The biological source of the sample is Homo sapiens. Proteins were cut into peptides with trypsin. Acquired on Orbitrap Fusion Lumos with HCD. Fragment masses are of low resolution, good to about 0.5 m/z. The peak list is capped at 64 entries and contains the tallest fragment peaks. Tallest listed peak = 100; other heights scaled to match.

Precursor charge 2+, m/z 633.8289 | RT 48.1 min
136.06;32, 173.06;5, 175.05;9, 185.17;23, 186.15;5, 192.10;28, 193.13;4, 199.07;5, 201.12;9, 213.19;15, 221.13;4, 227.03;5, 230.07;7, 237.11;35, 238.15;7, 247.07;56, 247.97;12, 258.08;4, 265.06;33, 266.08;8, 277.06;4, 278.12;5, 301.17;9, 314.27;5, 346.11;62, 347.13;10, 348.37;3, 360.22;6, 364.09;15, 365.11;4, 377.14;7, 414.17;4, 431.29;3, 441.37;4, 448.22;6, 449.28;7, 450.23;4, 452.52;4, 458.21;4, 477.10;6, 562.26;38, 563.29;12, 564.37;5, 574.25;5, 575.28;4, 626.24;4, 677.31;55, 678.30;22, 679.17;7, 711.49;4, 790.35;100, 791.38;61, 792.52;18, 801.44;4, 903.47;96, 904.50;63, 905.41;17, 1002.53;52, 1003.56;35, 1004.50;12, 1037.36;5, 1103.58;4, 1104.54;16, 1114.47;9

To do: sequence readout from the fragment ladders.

Precursor m/z = 633.8289, charge = 2+, neutral mass = 1265.643 Da.

The y ions, taken from the C-terminus, build up from water plus a proton (19.018):
y1 175.05: +156.03 = R
y2 278.12: +103.07 = C
y3 377.14: +99.02 = V
y4 448.22: +71.08 = A
y5 562.26: +114.04 = N
y6 677.31: +115.05 = D
y7 790.35: +113.04 = L/I
y8 903.47: +113.12 = L/I
y9 1002.53: +99.06 = V
y10 1103.58: +101.05 = T
Remaining mass between the last y ion and MH+: 163.07 = Y

b fragments, read from the N-terminus, starting with one proton (1.007):
b2 265.06: +264.05 = tentatively T + Y, order unknown
b3 364.09: +99.03 = V

YTVILDNAVCR is the matched peptide, and its calculated mass is 1265.644 Da. The steps do not tell L from I, so the letters chosen there are not shown by the ladders.

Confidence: confident
Peaks accounted for: 175.05 (y1), 237.11 (a2), 247.07 (b2-H2O), 265.06 (b2), 278.12 (y2), 346.11 (b3-H2O), 360.22 (y3-NH3), 364.09 (b3), 365.11 (b3 iso1), 377.14 (y3), 431.29 (y4-NH3), 448.22 (y4), 449.28 (a4), 562.26 (y5), 563.29 (y5 iso1), 677.31 (y6), 678.30 (y6 iso1), 790.35 (y7), 791.38 (y7 iso1), 801.44 (b7-H2O), 903.47 (y8), 904.50 (y8 iso1), 1002.53 (y9), 1003.56 (y9 iso1), 1103.58 (y10)